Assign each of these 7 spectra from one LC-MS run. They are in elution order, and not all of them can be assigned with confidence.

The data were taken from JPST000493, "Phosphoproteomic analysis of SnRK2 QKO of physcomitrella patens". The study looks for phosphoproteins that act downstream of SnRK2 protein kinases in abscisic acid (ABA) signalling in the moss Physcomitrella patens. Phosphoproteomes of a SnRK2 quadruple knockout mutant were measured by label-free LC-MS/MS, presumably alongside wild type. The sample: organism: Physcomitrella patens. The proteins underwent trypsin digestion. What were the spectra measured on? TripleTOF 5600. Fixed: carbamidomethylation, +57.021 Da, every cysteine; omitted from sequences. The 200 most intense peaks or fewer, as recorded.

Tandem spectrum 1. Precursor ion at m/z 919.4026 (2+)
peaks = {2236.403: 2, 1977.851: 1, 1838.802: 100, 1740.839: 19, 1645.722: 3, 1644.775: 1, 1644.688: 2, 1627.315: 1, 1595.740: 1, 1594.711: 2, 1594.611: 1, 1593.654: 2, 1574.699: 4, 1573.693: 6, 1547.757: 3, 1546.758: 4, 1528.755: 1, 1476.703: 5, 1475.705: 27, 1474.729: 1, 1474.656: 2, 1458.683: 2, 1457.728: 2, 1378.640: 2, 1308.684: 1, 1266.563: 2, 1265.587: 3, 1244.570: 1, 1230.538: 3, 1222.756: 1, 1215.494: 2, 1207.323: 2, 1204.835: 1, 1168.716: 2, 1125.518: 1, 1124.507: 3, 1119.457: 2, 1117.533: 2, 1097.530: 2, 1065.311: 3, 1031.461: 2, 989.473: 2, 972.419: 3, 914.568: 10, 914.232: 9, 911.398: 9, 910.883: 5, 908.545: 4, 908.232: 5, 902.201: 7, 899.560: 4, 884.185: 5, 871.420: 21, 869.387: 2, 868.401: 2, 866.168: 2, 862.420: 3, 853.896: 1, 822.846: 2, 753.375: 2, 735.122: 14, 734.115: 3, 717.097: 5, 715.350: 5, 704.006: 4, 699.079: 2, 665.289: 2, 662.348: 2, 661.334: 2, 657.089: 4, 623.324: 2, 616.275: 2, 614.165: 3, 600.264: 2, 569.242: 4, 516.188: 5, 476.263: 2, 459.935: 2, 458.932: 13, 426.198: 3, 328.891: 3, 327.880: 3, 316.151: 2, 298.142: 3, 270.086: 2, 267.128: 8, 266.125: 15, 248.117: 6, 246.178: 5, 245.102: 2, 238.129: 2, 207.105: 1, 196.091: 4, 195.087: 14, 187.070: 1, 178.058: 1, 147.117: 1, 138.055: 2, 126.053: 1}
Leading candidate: GHAPLFEDGTVGS(+79.97)EDVK
Estimated confidence: 0.80
Next best: GHAPLFEDGT(+79.97)VGSEDVK (0.10)
Measured neutral mass: 1836.791 Da
Matched peaks, taking the likeliest candidate: b3 at 266.125; b2 at 195.087; b3-H2O at 248.117; p-NH3(2+) at 910.883; y7-H3PO4 at 715.350; y2 at 246.178; b2 isotope at 196.091; y11 at 1215.494; b5 at 476.263; b6 at 623.324; a3 at 238.129; y14-H3PO4 at 1474.729

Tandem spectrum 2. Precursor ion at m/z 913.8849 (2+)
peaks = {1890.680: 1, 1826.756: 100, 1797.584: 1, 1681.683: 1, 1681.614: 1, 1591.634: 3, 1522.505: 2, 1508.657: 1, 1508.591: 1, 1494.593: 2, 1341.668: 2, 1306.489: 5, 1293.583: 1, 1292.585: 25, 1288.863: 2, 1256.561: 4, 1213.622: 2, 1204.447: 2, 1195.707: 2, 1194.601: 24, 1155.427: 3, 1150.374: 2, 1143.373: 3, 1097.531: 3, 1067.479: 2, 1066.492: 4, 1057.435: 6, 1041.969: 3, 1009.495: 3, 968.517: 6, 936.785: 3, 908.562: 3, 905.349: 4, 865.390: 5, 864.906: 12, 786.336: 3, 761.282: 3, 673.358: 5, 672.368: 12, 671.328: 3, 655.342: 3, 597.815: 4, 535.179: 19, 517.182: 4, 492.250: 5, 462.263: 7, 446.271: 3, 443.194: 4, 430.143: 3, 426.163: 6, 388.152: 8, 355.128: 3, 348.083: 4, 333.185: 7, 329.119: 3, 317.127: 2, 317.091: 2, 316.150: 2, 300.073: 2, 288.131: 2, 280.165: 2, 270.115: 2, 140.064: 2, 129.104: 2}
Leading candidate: SNDAM(+15.99)PEGGS(+79.97)LPELASR
Estimated confidence: 0.90
Molecular formula: C70H116N21O32PS | Mass error: -0.1 ppm | Intensity explained: 67% | Measured neutral mass: 1825.755 Da | Residues whose order the peaks leave open: S1-A4, P6-E7, G8-L11, P12-E13, A15-R17
Matched peaks: p at 1826.756; y12 at 1292.585; y12-H3PO4 at 1194.601; b5 at 535.179; p-H3PO4(2+) at 864.906; y6 at 672.368; b4 at 388.152; y3 at 333.185; y10-H3PO4 at 968.517; b11-H3PO4 at 1057.435; y10 at 1066.492; y12-H3PO4(2+) at 597.815; y4 at 446.271; y6-NH3 at 655.342; y13-H3PO4(2+) at 671.328; b7 at 761.282; y13-H3PO4 at 1341.668; b14 at 1494.593; y12 isotope at 1293.583

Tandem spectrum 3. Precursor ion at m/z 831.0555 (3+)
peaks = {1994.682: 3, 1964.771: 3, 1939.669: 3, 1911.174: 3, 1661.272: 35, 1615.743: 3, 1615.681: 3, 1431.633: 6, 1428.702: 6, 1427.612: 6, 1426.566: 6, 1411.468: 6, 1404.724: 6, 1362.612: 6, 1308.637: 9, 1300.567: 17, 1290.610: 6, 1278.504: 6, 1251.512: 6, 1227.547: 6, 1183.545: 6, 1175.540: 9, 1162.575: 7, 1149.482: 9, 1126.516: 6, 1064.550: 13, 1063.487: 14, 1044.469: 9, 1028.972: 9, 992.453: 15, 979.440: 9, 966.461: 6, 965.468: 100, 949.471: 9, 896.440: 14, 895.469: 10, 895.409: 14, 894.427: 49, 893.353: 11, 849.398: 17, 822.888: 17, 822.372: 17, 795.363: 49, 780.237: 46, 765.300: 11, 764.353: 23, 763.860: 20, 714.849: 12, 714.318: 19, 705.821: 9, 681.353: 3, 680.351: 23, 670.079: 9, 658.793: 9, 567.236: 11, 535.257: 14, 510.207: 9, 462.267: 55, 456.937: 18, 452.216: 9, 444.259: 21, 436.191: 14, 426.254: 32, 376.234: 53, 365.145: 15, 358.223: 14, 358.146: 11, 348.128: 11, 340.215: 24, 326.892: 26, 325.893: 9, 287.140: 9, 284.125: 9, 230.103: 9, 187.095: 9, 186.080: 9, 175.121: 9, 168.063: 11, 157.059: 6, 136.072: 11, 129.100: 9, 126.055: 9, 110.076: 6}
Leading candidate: NSYAVPHSEQADQVAVDIDYNR
Estimated confidence: 0.90
Molecular formula: C106H159N31O39 | Mass error: +1.4 ppm | Intensity explained: 28% | Measured neutral mass: 2490.145 Da | Residues whose order the peaks leave open: N1-Y3, P6-Q13, D17-I18, Y20-N21
Matched peaks: y8 at 965.468; y7 at 894.427; y6 at 795.363; b14(2+) at 763.860; b13(2+) at 714.318; b3 at 365.145; b4 at 436.191; b5 at 535.257; y9 at 1064.550; y1 at 175.121; y4(2+) at 284.125; y3 at 452.216; y11-NH3 at 1290.610; b13 at 1427.612

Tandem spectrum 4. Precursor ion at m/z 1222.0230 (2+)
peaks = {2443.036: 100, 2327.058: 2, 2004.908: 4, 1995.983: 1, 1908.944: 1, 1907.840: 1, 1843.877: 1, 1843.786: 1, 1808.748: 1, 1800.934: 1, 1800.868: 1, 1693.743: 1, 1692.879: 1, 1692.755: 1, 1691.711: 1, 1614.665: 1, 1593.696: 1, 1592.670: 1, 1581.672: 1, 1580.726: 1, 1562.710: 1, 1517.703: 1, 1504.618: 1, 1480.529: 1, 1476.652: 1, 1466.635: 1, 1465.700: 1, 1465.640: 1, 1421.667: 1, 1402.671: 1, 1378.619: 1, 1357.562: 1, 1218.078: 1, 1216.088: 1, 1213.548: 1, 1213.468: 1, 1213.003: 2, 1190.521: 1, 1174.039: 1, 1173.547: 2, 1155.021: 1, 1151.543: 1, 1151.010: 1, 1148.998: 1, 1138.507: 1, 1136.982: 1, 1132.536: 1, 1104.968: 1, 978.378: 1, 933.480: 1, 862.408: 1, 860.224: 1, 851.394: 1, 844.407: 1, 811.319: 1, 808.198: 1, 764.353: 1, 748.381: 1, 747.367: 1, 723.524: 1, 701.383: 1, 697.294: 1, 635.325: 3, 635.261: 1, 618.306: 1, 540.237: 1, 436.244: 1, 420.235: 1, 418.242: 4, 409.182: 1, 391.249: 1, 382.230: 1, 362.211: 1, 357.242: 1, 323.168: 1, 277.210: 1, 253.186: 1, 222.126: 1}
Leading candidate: GITS(+79.97)PPTEDSGGGGGELSEPM(+15.99)PFK
Estimated confidence: 0.50
Next best: GIT(+79.97)SPPTEDSGGGGGELSEPM(+15.99)PFK (0.05); something else (0.45)
Measured neutral mass: 2442.031 Da
Matched peaks, taking the likeliest candidate: p at 2443.036; y20 at 2004.908; y5 at 635.325; p-H2O(2+) at 1213.003; y7 at 851.394; y22(2+) at 1136.982; b9 at 978.378; y14 at 1378.619; b13-H3PO4 at 1138.507; y10-H2O at 1132.536; y22-CH4SO(2+) at 1104.968; y19 at 1907.840; y17-H2O at 1691.711; b17 at 1592.670; b19 at 1808.748; y5-NH3 at 618.306; y16-H2O at 1562.710; y16 at 1580.726

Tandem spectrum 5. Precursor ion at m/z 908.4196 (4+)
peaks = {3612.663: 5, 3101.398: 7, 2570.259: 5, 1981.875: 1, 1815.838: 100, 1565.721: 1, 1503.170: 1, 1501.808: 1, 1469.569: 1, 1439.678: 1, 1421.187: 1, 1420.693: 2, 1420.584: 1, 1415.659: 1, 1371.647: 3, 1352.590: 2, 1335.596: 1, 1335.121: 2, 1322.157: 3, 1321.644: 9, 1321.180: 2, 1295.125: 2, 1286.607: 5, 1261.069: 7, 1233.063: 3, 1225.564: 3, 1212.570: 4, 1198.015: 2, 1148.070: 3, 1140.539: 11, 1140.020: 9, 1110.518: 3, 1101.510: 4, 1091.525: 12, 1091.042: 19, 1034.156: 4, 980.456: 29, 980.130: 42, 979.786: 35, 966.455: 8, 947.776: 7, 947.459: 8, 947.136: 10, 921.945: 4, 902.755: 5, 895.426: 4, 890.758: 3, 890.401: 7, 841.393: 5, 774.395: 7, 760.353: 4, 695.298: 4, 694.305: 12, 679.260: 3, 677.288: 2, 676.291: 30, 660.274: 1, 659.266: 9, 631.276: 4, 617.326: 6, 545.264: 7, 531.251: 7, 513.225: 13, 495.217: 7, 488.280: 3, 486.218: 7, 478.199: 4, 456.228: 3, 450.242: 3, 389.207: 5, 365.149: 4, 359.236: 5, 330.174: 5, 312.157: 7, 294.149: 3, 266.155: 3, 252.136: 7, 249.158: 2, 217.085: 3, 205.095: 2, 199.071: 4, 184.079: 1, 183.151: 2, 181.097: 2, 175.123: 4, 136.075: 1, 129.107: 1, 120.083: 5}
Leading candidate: ESLSNYPTAFGANPLES(+79.97)ALRQSNHAYDEEALR
Estimated confidence: 0.50
Next best: ESLSNYPTAFGANPLESALRQS(+79.97)NHAYDEEALR (0.40)
Measured neutral mass: 3629.649 Da
Matched peaks, taking the likeliest candidate: p(2+) at 1815.838; y26(3+) at 979.786; b6-H2O at 676.291; y19-H3PO4(2+) at 1091.042; b5-H2O at 513.225; b6 at 694.305; y19(2+) at 1140.020; y8 at 966.455; b3-H2O at 312.157; y22(2+) at 1261.069; b5 at 531.251; y5 at 617.326; y3 at 359.236; imm. F at 120.083; y23-H3PO4 at 2570.259; y27(3+) at 1034.156; b2-H2O at 199.071; y7 at 895.426; y19(3+) at 760.353; b2 at 217.085; b10 at 1110.518; y4 at 488.280; y20-H3PO4(2+) at 1148.070; y25-H3PO4(2+) at 1371.647; b13 at 1352.590; b13-NH3 at 1335.596; imm. Y at 136.075

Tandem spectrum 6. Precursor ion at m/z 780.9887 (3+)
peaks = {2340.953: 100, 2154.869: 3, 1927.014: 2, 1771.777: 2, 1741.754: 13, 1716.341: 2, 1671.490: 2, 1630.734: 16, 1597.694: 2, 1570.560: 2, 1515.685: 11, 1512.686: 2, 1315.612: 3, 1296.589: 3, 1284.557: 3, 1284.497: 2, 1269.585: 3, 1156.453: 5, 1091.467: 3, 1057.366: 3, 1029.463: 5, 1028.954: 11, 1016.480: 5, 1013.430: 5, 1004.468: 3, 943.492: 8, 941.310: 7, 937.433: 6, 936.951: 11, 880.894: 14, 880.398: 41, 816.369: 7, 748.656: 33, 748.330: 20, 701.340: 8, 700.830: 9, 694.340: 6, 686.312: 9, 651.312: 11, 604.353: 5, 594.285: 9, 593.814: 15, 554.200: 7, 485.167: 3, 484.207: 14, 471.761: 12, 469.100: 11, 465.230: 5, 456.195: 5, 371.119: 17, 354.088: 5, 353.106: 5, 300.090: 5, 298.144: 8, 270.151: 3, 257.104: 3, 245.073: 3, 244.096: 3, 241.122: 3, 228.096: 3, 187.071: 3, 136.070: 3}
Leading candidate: ADS(+79.97)DLEDDVDEDEQERRPK
Estimated confidence: 0.90
Molecular formula: C89H142N27O45P | Mass error: +2.2 ppm | Intensity explained: 59% | Measured neutral mass: 2339.944 Da | Residues whose order the peaks leave open: A1-D2, S3-D4, D10-D12, E13-K19
Matched peaks: p at 2340.953; y14(2+) at 880.398; p-H3PO4(3+) at 748.330; b4-H3PO4 at 371.119; y13 at 1630.734; y14(2+) isotope at 880.894; b5-H3PO4 at 484.207; y14-H2O at 1741.754; y7(2+) at 471.761; b4 at 469.100; y12 at 1515.685; y10(2+) at 651.312; y15(2+) at 936.951; y17-H3PO4(2+) at 1028.954; y11(2+) at 700.830; y17-H3PO4(2+) isotope at 1029.463; b2 at 187.071; y10-NH3 at 1284.557; y17 at 2154.869

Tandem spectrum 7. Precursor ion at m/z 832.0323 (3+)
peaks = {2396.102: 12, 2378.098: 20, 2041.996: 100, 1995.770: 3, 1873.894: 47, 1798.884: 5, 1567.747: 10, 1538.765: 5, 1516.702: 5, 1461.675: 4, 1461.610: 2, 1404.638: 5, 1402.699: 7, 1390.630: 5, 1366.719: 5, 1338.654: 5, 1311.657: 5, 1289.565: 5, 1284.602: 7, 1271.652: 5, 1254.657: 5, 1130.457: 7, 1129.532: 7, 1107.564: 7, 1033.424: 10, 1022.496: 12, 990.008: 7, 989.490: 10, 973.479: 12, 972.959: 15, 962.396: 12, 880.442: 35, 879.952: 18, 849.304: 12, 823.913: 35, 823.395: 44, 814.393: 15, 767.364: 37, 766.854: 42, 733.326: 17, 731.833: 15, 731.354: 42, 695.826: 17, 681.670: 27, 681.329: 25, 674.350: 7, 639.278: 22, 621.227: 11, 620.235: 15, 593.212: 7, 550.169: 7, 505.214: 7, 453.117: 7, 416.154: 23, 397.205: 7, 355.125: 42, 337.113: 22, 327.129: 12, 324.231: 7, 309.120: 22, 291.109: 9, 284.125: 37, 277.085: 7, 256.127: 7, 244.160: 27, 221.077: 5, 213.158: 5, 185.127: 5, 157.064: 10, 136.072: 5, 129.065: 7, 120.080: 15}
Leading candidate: (-17.03)-QSSS(+79.97)PADLLAAINEREDEM(+15.99)NPK
Estimated confidence: 0.60
Next best: (-17.03)-QS(+79.97)SSPADLLAAINEREDEM(+15.99)NPK (0.15); (-17.03)-QSS(+79.97)SPADLLAAINEREDEM(+15.99)NPK (0.10)
Measured neutral mass: 2493.075 Da
Matched peaks, taking the likeliest candidate: y18 at 2041.996; y16 at 1873.894; y14(2+) at 823.395; b4-H3PO4 at 355.125; y13(2+) at 766.854; internal PAD at 284.125; y10(2+) at 639.278; y15(2+) at 879.952; y11(2+) at 695.826; y14-H2O(2+) at 814.393; y17(2+) at 972.959; b8 at 849.304; b9 at 962.396; b10 at 1033.424; y11 at 1390.630; y12 at 1461.675